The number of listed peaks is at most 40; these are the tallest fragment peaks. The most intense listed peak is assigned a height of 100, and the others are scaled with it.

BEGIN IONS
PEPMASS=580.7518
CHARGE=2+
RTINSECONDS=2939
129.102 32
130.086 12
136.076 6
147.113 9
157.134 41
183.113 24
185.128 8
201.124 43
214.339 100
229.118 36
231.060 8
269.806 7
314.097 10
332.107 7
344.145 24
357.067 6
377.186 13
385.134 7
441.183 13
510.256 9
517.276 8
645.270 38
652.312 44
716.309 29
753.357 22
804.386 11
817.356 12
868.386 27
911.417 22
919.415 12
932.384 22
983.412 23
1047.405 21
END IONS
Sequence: LDDTAGFM[Oxidation]M[Oxidation]K - 99%
PTMs: oxidation on M8 and oxidation on M9; Formula: C48H77N11O18S2; Calculated monoisotopic mass: 1159.4889 Da; Precursor mass error: +0.1 ppm; Matched intensity: 62%; Protein match: ATP-citrate synthase (ATP-citrate (Pro-S-)-lyase) (NAMH_0713, B9L916); Position in protein: 234-243; Neutral mass: 1159.489 Da; Order not shown by the fragments: G6-F7
Assigned peaks:
y1 147.113
y3 441.183
y5 645.270
y6 716.309
y7 817.356
y8 932.384
y9 1047.405
b2 229.118
b3 344.145
y1-H2O 129.102
y1-NH3 130.086
y3-CH4SO 377.186
y6-CH4SO 652.312
y7-CH4SO 753.357
y8-CH4SO 868.386
y9-CH4SO 983.412
a2 201.124
internal DDT-H2O 314.097
internal DDT 332.107

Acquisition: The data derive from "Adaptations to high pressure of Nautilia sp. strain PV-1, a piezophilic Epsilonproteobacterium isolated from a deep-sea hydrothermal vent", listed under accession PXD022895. The sample originates from Nautilia sp. PV-1. Conditions of this sample: strain: PV-1; material: cells; genome: NZ_CP026530. Digestion was done with trypsin. Acquisition instrument: Q Exactive HF.